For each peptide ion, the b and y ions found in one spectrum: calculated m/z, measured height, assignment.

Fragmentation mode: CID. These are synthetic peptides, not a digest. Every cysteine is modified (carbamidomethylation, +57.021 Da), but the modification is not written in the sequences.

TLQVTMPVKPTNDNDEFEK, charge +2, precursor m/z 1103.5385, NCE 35
343.198 26 b3
423.224 66 y3
442.266 32 b4
543.314 46 b5
548.315 3 b10(2+)
552.266 123 y4
556.231 6 y9(2+)
598.839 7 b11(2+)
667.293 25 y5
668.804 19 y11(2+)
674.354 71 b6
713.374 5 b13(2+)
718.339 2 y12(2+)
766.865 54 y13(2+)
770.395 11 b14(2+)
771.407 9 b7
781.336 227 y6
832.385 59 y14(2+)
870.475 29 b8
882.909 108 y15(2+)
892.430 15 b16(2+)
896.363 50 y7
932.443 133 y16(2+)
965.964 23 b17(2+)
996.473 145 y17(2+)
998.570 26 b9
1010.406 52 y8
1030.486 24 b18(2+)
1053.015 17 y18(2+)
1095.623 48 b10
1111.454 43 y9
1196.671 13 b11
1208.507 676 y10
1310.714 27 b12
1336.602 199 y11
1425.741 195 b13
1435.670 29 y12
1532.723 999 y13
1539.784 20 b14
1654.811 142 b15
1663.763 126 y14
1764.811 100 y15
1783.853 63 b16
1863.879 27 y16
1930.922 27 b17
1991.938 2 y17

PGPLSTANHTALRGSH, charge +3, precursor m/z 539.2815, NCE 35
155.081 22 b2
156.077 15 y1
243.109 17 y2
252.134 44 b3
285.161 5 y5(2+)
300.130 15 y3
320.680 4 y6(2+)
365.218 84 b4
371.204 39 y7(2+)
438.222 118 b9(2+)
439.733 105 y8(2+)
452.250 61 b5
456.231 51 y4
496.755 59 y9(2+)
524.265 101 b11(2+)
532.273 64 y10(2+)
553.298 7 b6
569.315 55 y5
582.797 184 y11(2+)
624.335 12 b7
626.313 384 y12(2+)
640.353 167 y6
682.855 92 y13(2+)
687.368 17 b14(2+)
731.381 999 y14(2+)
738.378 37 b8
741.400 138 y7
759.892 872 y15(2+)
875.437 11 b9
878.459 84 y8
976.485 3 b10
992.502 4 y9
1063.539 3 y10
1164.587 1 y11
1251.619 1 y12

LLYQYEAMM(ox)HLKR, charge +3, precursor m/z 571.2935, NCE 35
175.119 14 y1
227.175 75 b2
277.182 6 y4(2+)
303.214 4 y2
350.700 1 y5(2+)
390.239 15 b3
416.220 11 y6(2+)
416.298 11 y3
451.739 26 y7(2+)
516.260 43 y8(2+)
518.297 16 b4
553.357 61 y4
597.792 172 y9(2+)
648.791 2 b10(2+)
661.821 130 y10(2+)
681.361 9 b5
700.392 2 y5
743.352 999 y11(2+)
769.381 10 b12(2+)
799.895 69 y12(2+)
810.403 5 b6
831.433 2 y6
881.440 3 b7
902.470 3 y7
1012.481 1 b8
1031.512 1 y8
1159.516 1 b9
1194.576 1 y9
1296.575 1 b10
1409.659 1 b11

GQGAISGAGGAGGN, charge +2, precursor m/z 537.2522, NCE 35
190.082 11 y2
243.109 45 b3
247.104 75 y3
314.146 134 b4
427.230 919 b5
432.184 365 y6
503.221 100 y7
514.262 252 b6
560.242 219 y8
571.283 16 b7
642.321 255 b8
647.274 999 y9
699.342 71 b9
756.363 42 b10
760.358 308 y10
827.401 155 b11
884.422 30 b12
941.444 159 b13